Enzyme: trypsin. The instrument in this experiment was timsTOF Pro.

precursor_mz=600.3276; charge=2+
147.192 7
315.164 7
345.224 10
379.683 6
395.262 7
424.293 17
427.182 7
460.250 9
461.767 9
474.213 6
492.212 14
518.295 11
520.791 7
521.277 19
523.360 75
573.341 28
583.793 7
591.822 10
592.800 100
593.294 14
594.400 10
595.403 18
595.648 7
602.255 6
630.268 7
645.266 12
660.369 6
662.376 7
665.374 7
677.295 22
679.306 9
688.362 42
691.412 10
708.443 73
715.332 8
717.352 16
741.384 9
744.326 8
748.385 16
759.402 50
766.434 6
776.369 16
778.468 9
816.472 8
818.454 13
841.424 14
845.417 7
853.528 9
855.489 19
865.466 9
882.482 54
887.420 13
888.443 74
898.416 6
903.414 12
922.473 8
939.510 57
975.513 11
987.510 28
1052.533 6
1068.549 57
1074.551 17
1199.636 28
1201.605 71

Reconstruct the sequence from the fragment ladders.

The precursor sits at m/z 600.3276 with charge 2+, so the neutral mass is 1198.641 Da.

y series, C-terminal end first, starting from the mass of water plus a proton (19.018):
y? 492.212: +473.194 = a stretch of undetermined residues
y? 677.295: +185.083 = a gap, perhaps A + N, or G + Q
y? 776.369: +99.074 = V
MH+ - last y ion: 423.28 = a stretch of undetermined residues

b-ion ladder, read starting at the N-terminus, from a single proton (1.007):
b? 424.293: +423.286 = a stretch of undetermined residues
b? 523.360: +99.067 = V
b? 594.400: +71.040 = A
b? 708.443: +114.043 = N
b? 882.482: +174.039 = a stretch of undetermined residues
b? 939.510: +57.028 = G
b? 1068.549: +129.039 = E
Delta (MH+ - H2O - last b): 113.09 = L/I

Reading, N- to C-terminus: <423.286>VAN<174.039>GEL (unresolved stretches are given as masses). Leu and Ile weigh the same, so both are written L.

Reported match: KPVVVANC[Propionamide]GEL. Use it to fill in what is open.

Gap 423.286 -> KPVV (423.285)
Gap 174.039 -> C[Propionamide] (174.046)
Total: 1198.638 Da calculated, 1198.641 Da from the precursor.

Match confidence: 0.90
Labelled peaks: b4 = 424.29 | y4 = 492.21 | b5 = 523.36 | precursor-NH3++ = 591.82 | b6 = 594.40 | y6 = 677.30 | b7-NH3 = 691.41 | b7 = 708.44 | y7 = 776.37 | b8-NH3 = 865.47 | b8 = 882.48 | b9-NH3 = 922.47 | b9 = 939.51 | b10 = 1068.55